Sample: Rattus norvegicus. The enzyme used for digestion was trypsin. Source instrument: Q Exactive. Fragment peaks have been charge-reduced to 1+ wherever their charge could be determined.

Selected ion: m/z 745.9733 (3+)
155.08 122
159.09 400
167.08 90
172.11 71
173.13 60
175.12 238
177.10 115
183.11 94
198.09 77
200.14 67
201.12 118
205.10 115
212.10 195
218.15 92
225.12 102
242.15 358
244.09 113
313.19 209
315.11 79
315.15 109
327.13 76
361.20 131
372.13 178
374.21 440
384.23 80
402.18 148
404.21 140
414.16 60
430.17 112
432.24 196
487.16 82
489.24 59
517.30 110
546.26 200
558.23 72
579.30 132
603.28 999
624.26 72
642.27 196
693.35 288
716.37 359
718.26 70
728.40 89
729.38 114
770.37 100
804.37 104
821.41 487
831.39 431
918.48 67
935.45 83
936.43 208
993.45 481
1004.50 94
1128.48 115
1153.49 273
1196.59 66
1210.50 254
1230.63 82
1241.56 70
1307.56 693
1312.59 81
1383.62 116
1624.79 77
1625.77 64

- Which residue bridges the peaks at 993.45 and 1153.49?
  gap=160.04; residue=cysteine (C) with carbamidomethylation; residue mass=160.03

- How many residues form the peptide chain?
  Length: 19 residues.

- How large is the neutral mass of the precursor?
  Mass (neutral) 2234.898 Da, computed as (m/z − 1.00728) × 3.

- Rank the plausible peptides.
  * AGDWQC(+57.02)PNPGC(+57.02)GN(+0.98)QNFAWR (almost certain)

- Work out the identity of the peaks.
  159.09 W immonium, 175.12 y1, 244.09 b3, 315.11 internal PGC(+57.02), 361.20 y2, 372.13 internal C(+57.02)PN, 402.18 a4, 430.17 b4, 432.24 y3, 487.16 internal PGC(+57.02)GN(+0.98), 558.23 b5, 579.30 y4, 693.35 y5, 718.26 b6, 821.41 y6, 936.43 y7, 993.45 y8, 1153.49 y9, 1210.50 y10, 1307.56 y11